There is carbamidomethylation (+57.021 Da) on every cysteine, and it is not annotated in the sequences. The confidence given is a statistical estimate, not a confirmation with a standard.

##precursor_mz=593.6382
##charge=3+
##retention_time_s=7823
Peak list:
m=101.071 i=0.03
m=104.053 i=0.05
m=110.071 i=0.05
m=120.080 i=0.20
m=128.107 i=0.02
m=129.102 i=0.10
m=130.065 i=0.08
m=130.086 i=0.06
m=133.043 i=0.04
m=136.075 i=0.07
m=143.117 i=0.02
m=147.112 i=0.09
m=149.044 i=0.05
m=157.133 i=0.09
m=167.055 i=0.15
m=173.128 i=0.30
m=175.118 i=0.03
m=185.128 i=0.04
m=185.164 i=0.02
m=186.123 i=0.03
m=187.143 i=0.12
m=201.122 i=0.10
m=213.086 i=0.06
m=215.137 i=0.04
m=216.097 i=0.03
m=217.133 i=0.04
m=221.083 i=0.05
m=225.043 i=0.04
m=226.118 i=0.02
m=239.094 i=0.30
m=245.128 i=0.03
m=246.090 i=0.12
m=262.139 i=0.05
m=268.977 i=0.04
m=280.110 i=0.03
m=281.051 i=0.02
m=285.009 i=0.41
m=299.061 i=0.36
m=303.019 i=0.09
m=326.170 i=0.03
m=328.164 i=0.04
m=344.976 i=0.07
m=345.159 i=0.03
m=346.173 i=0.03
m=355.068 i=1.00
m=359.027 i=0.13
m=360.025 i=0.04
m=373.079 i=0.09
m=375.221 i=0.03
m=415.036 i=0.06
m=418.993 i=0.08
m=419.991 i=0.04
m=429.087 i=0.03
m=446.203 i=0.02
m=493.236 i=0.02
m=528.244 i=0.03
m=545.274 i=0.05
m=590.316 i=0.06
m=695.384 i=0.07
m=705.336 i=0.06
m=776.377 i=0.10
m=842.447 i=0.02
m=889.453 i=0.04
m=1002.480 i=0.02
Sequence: SIMNVPFTLADSQLDK
Probability: 99%
Close rivals: -
Modifications: none; Calculated mass: 1777.8920 Da; Precursor error: +0.4 ppm; Share of listed intensity explained: 26%; Bond coverage: 10 of 15; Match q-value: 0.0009; Precursor neutral mass: 1777.893 Da
Assigned peaks: 101.071 is imm(Q), 104.053 is imm(M), 120.080 is imm(F), 129.102 is y1-18, 130.086 is y1-17, 147.112 is y1, 173.128 is a2, 201.122 is b2, 262.139 is y2, 328.164 is int(PFT-18), 345.159 is int(MNV), 346.173 is int(PFT), 375.221 is y3, 446.203 is b4, 528.244 is b5-17, 545.274 is b5, 590.316 is y5, 705.336 is y6, 776.377 is y7, 889.453 is y8

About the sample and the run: The peptides come from proteins digested with trypsin. For these measurements the instrument was Q Exactive and fragmentation was done by HCD.